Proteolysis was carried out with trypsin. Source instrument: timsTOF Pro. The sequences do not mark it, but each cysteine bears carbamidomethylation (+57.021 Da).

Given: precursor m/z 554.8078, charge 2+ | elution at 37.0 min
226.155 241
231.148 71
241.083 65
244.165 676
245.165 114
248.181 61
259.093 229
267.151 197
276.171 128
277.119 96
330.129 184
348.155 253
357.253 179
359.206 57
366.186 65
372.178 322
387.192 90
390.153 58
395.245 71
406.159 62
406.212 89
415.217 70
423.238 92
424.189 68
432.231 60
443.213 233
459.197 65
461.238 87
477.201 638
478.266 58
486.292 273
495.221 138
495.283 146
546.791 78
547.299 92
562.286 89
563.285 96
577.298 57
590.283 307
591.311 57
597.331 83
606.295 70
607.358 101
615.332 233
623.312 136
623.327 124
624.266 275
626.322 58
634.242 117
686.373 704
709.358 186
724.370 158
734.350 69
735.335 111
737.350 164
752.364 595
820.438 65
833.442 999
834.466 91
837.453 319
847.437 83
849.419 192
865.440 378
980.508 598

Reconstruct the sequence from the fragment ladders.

The precursor at m/z 554.8078, charge 2+, has a neutral mass of 1107.601 Da.

y-ion ladder, read starting at the C-terminus, from H2O plus a proton (19.018):
y2 244.165: +225.147 = maybe K + P; order not shown
y3 357.253: +113.088 = L/I
y4 486.292: +129.039 = perhaps E
y5 615.332: +129.040 = E
y6 686.373: +71.041 = A
y7 833.442: +147.069 = F
y8 980.508: +147.066 = F
Intact peptide (MH+) less the final y ion: 128.10 = K

From a start of one proton (1.007), the b ions read from the N-terminal end:
b2 276.171: +275.164 = maybe F + K; order not shown
b3 423.238: +147.067 = F
b5 623.312: +200.074 = maybe A + E; order not shown
b6 752.364: +129.052 = perhaps E
b7 865.440: +113.076 = L/I
From the last b ion to the whole peptide (MH+, less water): 225.16 = maybe K + P; order not shown

These steps get as far as KFFAE[129.052]L[225.147], leaving the gaps open. L is written for L/I.

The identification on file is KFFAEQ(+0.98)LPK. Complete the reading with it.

The gap of 129.052 is Q(+0.98), calculated 129.043.
The gap of 225.147 is PK, calculated 225.148.
The peptide's calculated mass is 1107.596 Da.

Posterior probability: 99%
Peak assignments:
226.155 → y2-H2O
241.083 → internal-EQ(+0.98)-H2O
244.165 → y2
259.093 → internal-EQ(+0.98)
276.171 → b2
330.129 → internal-AEQ(+0.98)
348.155 → internal-FAE
357.253 → y3
372.178 → internal-EQ(+0.98)L
395.245 → a3
406.212 → b3-NH3
423.238 → b3
443.213 → internal-AEQ(+0.98)L
477.201 → internal-FAEQ(+0.98)
486.292 → y4
495.221 → internal-FFAE
597.331 → y5-H2O
606.295 → b5-NH3
615.332 → y5
623.312 → b5
686.373 → y6
724.370 → a6
734.350 → b6-H2O
735.335 → b6-NH3
752.364 → b6
833.442 → y7
837.453 → a7
847.437 → b7-H2O
865.440 → b7
980.508 → y8